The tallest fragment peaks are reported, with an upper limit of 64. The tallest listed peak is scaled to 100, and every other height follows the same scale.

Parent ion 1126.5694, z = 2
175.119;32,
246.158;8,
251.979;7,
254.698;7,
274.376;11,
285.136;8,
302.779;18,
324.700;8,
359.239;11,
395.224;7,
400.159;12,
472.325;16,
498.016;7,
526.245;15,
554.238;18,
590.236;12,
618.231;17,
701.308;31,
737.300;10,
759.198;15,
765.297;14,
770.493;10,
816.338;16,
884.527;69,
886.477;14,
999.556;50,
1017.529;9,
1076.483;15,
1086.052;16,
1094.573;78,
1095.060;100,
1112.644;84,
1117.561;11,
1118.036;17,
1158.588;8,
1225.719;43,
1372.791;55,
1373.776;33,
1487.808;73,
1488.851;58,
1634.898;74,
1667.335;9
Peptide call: AM[+15.9949]FDHFDFLLDNANILLAR - 0.99
Modifications: oxidation on M2; Formula: C103H154N26O29S; Theoretical neutral mass: 2251.1096 Da; Precursor error: +6.5 ppm; Bonds covered: 14 of 18; Species: Drosophila melanogaster
Explained peaks:
| m/z | ion |
|---|---|
| 1112.644 | y10 |
| 1634.898 | y14 |
| 1487.808 | y13 |
| 884.527 | y8 |
| 1372.791 | y12 |
| 999.556 | y9 |
| 1225.719 | y11 |
| 175.119 | y1 |
| 554.238 | b5-CH4SO |
| 618.231 | b5 |
| 1118.036 | parent-NH3^2 |
| 472.325 | y4 |
| 1076.483 | b9-CH4SO |
| 765.297 | b6 |
| 886.477 | y15^2 |
| 400.159 | FDH internal |
| 590.236 | a5 |
| 359.239 | y3 |
| 1117.561 | parent-H2O^2 |
| 770.493 | y7 |
| 1017.529 | y17^2 |
| 285.136 | HF internal |
| 246.158 | y2 |

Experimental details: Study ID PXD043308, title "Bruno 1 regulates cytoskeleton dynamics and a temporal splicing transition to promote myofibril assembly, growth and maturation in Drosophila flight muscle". The origin of the sample is Drosophila melanogaster. Conditions of this sample: material: flight muscle. Peptides were generated by digestion with trypsin. For these measurements the instrument was Q Exactive HF and fragmentation was done by HCD.